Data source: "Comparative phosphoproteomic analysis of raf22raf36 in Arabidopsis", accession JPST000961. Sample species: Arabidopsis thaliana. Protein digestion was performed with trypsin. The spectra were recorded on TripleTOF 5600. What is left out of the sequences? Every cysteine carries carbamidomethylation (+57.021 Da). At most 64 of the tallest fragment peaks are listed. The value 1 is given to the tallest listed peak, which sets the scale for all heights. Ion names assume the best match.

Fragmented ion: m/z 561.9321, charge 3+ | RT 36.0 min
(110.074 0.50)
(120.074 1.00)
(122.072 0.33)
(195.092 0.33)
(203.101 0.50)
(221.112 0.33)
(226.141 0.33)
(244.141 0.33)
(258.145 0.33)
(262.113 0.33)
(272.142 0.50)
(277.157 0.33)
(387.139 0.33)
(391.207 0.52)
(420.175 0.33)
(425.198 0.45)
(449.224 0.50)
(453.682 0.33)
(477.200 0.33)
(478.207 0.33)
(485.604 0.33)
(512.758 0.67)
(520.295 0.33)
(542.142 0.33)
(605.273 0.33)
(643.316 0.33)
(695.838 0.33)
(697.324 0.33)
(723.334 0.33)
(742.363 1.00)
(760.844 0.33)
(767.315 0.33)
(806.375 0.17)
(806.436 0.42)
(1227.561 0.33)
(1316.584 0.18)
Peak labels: 742.363 (b7), 512.758 (b10++), 391.207 (b4), 110.074 (immonium H), 203.101 (y2-H2O), 195.092 (b2), 221.112 (y2), 643.316 (b6), 723.334 (b13-H2O++), 1316.584 (b12)
Sequence: GHPVHDVPNAYEFTT (very high)
Mods: none
Precursor mass error: +3.3 ppm
Order taken from the database: G1-H2, P3-V4, H5-D6, P8-A10, Y11-E12